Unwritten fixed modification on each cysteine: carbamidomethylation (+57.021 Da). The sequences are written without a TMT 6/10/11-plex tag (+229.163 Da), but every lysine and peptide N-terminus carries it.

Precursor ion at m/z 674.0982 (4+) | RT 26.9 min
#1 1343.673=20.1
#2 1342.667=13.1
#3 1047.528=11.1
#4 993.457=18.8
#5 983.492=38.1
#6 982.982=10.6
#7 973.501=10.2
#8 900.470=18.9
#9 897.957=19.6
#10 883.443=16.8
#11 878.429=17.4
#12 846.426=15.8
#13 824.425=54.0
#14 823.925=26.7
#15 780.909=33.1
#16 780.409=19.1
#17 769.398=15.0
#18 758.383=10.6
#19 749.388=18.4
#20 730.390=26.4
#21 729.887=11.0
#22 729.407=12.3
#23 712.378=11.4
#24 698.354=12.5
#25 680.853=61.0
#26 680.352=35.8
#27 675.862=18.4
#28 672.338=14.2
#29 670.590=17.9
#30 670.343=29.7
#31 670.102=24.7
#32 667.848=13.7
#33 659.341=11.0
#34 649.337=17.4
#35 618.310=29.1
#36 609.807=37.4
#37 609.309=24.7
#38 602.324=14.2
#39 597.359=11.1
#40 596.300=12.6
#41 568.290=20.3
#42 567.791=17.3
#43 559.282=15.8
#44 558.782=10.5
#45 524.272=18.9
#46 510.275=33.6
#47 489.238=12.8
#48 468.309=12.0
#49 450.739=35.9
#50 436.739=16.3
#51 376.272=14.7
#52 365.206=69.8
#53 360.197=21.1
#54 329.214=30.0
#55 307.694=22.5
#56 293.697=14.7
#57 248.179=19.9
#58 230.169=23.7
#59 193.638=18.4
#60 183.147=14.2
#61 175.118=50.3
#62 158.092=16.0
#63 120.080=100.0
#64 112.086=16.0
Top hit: RVEDGNFSTVPLRDEFLENAR 0.99
Cleavages seen: 15 of 20 | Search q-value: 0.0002 | Taxon: Arabidopsis thaliana | Measured neutral mass: 2692.364 Da
Annotation:
#1 1343.673=20.1 "y11-NH3 M+1"
#2 1342.667=13.1 "y11-NH3"
#3 1047.528=11.1 "b7"
#4 993.457=18.8 "y8"
#5 983.492=38.1 "?"
#6 982.982=10.6 "y17(2+)"
#7 973.501=10.2 "?"
#8 900.470=18.9 "b6"
#9 897.957=19.6 "?"
#10 883.443=16.8 "b6-NH3"
#11 878.429=17.4 "y7"
#12 846.426=15.8 "?"
#13 824.425=54.0 "?"
#14 823.925=26.7 "y14(2+)"
#15 780.909=33.1 "y13(2+) M+1"
#16 780.409=19.1 "y13(2+)"
#17 769.398=15.0 "b5-NH3"
#18 758.383=10.6 "internal-PLRDEF"
#19 749.388=18.4 "y6"
#20 730.390=26.4 "?"
#21 729.887=11.0 "y12(2+)"
#22 729.407=12.3 "b4"
#23 712.378=11.4 "b4-NH3"
#24 698.354=12.5 "?"
#25 680.853=61.0 "?"
#26 680.352=35.8 "y11(2+)"
#27 675.862=18.4 "?"
#28 672.338=14.2 "?"
#29 670.590=17.9 "?"
#30 670.343=29.7 "?"
#31 670.102=24.7 "?"
#32 667.848=13.7 "b10(2+)"
#33 659.341=11.0 "?"
#34 649.337=17.4 "?"
#35 618.310=29.1 "b9(2+)"
#36 609.807=37.4 "?"
#37 609.309=24.7 "b9-H2O(2+)"
#38 602.324=14.2 "y5"
#39 597.359=11.1 "b3-NH3"
#40 596.300=12.6 "?"
#41 568.290=20.3 "b8(2+) M+1"
#42 567.791=17.3 "b8(2+)"
#43 559.282=15.8 "?"
#44 558.782=10.5 "b8-H2O(2+)"
#45 524.272=18.9 "b7(2+)"
#46 510.275=33.6 "?"
#47 489.238=12.8 "y4"
#48 468.309=12.0 "b2-NH3"
#49 450.739=35.9 "b6(2+)"
#50 436.739=16.3 "?"
#51 376.272=14.7 "?"
#52 365.206=69.8 "b4(2+)"
#53 360.197=21.1 "y3"
#54 329.214=30.0 "?"
#55 307.694=22.5 "b3(2+)"
#56 293.697=14.7 "?"
#57 248.179=19.9 "?"
#58 230.169=23.7 "tag ion"
#59 193.638=18.4 "b1(2+)"
#60 183.147=14.2 "?"
#61 175.118=50.3 "y1"
#62 158.092=16.0 "y1-NH3"
#63 120.080=100.0 "imm(F)"
#64 112.086=16.0 "imm(R-NH3)"

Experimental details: Organism: Arabidopsis thaliana. Recorded for this sample: material: whole seedlings. The peptides result from digestion with trypsin. Fragmentation by HCD; spectra measured on Q Exactive.